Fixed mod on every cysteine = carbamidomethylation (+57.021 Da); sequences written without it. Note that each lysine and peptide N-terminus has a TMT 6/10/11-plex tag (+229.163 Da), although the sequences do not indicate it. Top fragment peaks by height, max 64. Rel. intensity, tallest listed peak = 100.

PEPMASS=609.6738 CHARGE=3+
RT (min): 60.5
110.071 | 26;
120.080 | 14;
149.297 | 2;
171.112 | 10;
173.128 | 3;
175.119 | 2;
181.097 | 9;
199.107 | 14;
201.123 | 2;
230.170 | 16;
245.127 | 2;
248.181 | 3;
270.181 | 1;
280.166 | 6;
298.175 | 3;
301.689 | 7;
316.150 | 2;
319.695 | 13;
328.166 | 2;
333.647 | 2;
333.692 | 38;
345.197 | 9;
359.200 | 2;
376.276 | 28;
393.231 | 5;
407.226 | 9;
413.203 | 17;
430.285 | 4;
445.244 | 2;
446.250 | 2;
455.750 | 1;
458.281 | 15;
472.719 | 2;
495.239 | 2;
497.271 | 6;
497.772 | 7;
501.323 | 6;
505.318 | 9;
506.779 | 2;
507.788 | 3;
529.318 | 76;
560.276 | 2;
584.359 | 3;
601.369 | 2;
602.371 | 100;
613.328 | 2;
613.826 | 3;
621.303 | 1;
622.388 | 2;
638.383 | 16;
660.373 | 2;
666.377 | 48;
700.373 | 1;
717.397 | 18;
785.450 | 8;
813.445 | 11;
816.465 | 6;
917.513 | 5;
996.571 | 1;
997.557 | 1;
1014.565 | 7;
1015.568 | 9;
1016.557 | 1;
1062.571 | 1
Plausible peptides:
#1 DLAHFPTVDPEK, 0.99
Calculated monoisotopic mass: 1825.9980 Da
Precursor mass error: +0.9 ppm
Share of listed intensity explained: 91%
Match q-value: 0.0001
Organism: Mus musculus
Precursor neutral mass: 1826.000 Da
Order not shown by the fragments: none
Annotation:
602.371: y(3)
529.318: b(3)
666.377: b(4)
333.692: b(4)^2
376.276: y(1)
110.071: H immonium
717.397: y(4)
413.203: internal-PTVD
638.383: a(4)
230.170: tag ion
458.281: b(2)
199.107: internal-PT
120.080: F immonium
813.445: b(5)
171.112: internal-PT-CO
181.097: internal-PT-H2O
345.197: b(1)
505.318: y(2)
407.226: b(5)^2
1015.568: y(7) 13C
785.450: a(5)
1014.565: y(7)
301.689: y(3)^2
497.772: b(7)-H2O^2 13C
816.465: y(5)
501.323: a(3)
497.271: b(7)-H2O^2
280.166: internal-PTV-H2O
917.513: y(6)
430.285: a(2)
507.788: y(7)^2
173.128: internal-TV-CO
298.175: internal-PTV
584.359: y(3)-H2O
316.150: internal-TVD
359.200: y(4)^2
201.123: internal-TV
613.328: b(9)^2
245.127: internal-FP
445.244: internal-FPTV
700.373: y(4)-NH3
455.750: b(6)^2

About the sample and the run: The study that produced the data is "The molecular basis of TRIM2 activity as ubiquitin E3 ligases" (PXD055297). Species listed for the study: Homo sapiens and Mus musculus. Sample conditions: method: TMT isobaric labelling, high pH reversed-phase fractionation, nanoLC-MS/MS DDA; fraction: fraction 11. Proteolysis: trypsin. Fragmentation used: HCD.